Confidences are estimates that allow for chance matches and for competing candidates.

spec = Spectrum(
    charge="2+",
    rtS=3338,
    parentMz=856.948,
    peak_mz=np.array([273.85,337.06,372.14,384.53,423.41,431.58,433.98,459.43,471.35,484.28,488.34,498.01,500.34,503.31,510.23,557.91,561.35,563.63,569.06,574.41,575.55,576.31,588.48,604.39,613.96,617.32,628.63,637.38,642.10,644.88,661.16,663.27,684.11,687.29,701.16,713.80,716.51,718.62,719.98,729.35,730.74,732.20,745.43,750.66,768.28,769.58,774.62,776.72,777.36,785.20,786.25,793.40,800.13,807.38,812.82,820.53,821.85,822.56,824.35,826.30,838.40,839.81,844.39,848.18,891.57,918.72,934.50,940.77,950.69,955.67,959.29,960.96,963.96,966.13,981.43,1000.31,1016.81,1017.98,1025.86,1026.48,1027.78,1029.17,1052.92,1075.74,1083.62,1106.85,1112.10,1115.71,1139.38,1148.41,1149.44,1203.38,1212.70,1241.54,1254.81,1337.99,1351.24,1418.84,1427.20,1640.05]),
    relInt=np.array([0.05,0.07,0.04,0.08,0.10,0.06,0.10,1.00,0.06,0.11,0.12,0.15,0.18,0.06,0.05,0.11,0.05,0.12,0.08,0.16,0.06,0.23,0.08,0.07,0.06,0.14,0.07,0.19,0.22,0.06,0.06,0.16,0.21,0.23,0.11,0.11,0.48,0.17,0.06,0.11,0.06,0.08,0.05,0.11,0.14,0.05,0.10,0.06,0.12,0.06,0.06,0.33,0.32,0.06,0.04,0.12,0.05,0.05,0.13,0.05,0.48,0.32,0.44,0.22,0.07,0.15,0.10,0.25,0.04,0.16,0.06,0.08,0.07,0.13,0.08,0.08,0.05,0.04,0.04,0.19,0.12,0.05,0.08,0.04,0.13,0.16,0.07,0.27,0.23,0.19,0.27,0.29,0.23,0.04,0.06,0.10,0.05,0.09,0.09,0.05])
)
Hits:
1. AAYAEMLYILDPSKK [0.99]
Modifications: none
Calculated mass: 1711.8855 Da
Share of listed intensity explained: 22%
Cleavages seen: 6 of 14
Precursor neutral mass: 1711.881 Da
Residues whose order the peaks leave open: A1-E5, L7-Y8, P12-K15
Marked peaks: 459.43 is y4+; 488.34 is b5-H2O+; 574.41 is y5+; 575.55 is y5+ 13C; 604.39 is y10++; 637.38 is b6+; 687.29 is y6+; 732.20 is b7-H2O+; 800.13 is y7+; 848.18 is parent-H2O++; 1026.48 is b9+; 1139.38 is b10+

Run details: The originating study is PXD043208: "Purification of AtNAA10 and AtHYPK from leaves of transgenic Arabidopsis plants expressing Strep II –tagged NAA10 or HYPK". Species: Arabidopsis thaliana. The sample: material: leaf; time: 6 weeks after germination; medium: soil, short-day; extract: Strep-Tactin XT affinity pull-down eluate. The proteins underwent trypsin digestion. Setup: Q Exactive HF, CID. Fragment m/z values are accurate only to about 0.5.